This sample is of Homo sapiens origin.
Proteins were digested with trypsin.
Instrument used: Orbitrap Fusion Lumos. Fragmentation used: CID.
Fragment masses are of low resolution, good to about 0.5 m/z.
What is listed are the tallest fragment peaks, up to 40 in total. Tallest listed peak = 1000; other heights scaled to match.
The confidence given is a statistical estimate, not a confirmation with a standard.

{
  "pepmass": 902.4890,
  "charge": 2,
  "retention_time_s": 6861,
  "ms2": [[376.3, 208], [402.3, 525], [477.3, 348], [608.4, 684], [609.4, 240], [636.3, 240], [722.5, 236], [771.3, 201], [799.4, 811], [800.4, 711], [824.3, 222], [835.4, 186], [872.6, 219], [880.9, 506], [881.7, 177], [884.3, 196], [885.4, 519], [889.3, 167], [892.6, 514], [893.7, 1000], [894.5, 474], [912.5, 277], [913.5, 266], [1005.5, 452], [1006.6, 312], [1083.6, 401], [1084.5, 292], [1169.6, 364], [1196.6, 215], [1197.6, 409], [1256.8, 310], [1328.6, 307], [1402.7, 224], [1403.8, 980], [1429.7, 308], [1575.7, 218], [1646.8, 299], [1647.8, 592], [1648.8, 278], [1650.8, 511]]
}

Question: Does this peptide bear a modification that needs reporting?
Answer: Yes, it carries a TMT 6/10/11-plex tag on the N-terminus and a TMT 6/10/11-plex tag on K12.

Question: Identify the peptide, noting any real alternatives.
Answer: [TMT6plex]-GDFSYIGNLMTK[TMT6plex]
Estimated confidence: near certain

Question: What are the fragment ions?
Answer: 376.3: y1, 477.3: y2, 608.4: y3, 835.4: y5, 892.6: y6, 1005.5: y7, 1402.7: y10, 402.3: b2, 636.3: b4, 799.4: b5, 912.5: b6, 1083.6: b8, 1196.6: b9, 771.3: a5, 893.7: precursor-H2O++, 609.4: y3 iso1, 1006.6: y7 iso1, 1084.5: b8 iso1

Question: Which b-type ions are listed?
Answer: b2, b4, b5, b6, b8 and b9.

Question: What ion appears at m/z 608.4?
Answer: The signal at m/z 608.4 is annotated y3: the last 3 residues (MTK), charge 1+.

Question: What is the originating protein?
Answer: Condensin complex subunit 3 (NCAPG, Q9BPX3), residues 387 to 398.